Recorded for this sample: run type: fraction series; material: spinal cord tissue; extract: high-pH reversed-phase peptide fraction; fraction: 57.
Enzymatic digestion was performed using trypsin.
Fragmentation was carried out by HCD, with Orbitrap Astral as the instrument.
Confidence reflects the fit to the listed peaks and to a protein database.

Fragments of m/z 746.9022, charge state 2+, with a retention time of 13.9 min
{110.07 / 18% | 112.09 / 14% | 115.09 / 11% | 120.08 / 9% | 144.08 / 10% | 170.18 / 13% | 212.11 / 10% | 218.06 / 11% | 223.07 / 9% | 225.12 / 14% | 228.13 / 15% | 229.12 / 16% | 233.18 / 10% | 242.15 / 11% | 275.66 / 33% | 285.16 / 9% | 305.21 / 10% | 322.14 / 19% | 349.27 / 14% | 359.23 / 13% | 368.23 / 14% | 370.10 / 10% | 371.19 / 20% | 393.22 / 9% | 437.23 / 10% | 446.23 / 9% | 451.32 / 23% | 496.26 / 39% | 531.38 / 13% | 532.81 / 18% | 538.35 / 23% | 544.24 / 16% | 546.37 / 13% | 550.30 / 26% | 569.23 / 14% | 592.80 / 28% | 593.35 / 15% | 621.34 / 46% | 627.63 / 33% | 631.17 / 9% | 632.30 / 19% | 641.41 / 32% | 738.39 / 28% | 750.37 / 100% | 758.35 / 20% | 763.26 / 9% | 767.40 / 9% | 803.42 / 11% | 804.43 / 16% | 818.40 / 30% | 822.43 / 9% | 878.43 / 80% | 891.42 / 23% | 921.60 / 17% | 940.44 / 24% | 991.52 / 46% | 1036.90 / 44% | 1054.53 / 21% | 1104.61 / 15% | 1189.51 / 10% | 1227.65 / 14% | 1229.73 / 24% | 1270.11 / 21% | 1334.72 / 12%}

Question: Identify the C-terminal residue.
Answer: Leucine or isoleucine, L/I.

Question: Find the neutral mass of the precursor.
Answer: 1491.790 Da, from (m/z − 1.00728) × 2.

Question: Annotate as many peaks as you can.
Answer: 550.30: b2+; 621.34: b3+; 750.37: b4+; 878.43: b5+; 991.52: b6+; 1104.61: b7+; 371.19: y3-H2O+; 738.39: prec-NH3++; 305.21: whole tag

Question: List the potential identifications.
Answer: {"[TMTpro]-NMAEQIIQEI": "98%"}

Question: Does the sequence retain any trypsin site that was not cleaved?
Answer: Missed sites: 0.